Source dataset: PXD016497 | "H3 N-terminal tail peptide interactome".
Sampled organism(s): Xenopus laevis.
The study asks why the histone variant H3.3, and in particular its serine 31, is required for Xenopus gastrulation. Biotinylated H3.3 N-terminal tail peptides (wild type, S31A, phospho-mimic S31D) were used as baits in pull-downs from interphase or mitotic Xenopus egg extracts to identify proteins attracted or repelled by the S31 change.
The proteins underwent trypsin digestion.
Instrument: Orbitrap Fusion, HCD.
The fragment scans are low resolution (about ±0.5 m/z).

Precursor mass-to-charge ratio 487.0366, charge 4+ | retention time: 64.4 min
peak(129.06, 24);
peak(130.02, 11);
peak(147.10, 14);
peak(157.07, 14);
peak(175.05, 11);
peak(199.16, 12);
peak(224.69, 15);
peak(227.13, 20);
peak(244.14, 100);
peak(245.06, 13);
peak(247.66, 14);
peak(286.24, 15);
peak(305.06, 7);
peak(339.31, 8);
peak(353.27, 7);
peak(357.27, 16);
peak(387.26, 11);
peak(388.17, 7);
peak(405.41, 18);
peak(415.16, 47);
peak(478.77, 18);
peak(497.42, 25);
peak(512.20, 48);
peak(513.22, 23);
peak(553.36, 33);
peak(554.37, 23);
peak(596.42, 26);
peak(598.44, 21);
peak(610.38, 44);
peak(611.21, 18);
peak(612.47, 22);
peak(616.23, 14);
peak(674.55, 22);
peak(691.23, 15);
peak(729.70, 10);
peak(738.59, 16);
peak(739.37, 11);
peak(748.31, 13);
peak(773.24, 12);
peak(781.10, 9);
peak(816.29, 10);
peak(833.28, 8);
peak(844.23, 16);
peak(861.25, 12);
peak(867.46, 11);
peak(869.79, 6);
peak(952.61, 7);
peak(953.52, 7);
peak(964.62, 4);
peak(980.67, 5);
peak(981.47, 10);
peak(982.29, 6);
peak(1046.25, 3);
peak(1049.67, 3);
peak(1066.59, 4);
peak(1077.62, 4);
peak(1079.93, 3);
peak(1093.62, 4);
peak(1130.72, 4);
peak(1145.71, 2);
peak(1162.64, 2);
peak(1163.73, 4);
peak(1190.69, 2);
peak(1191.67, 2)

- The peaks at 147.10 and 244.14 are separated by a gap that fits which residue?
  A residue mass of 97.05, that of proline (P), matches the observed gap of 97.04.

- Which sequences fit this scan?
  1) EREPPIDRIIQAGLIPK, probability 98%

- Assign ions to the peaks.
  129.06	y1-H2O
147.10	y1
227.13	y2-NH3
244.14	y2
286.24	b2
305.06	b5++
339.31	y3-H2O
357.27	y3
387.26	a3
415.16	b3
478.77	y13+++
497.42	b8++
512.20	b4
598.44	y6
610.38	b10++
612.47	y11++
674.55	b11++
738.59	b13++
952.61	y9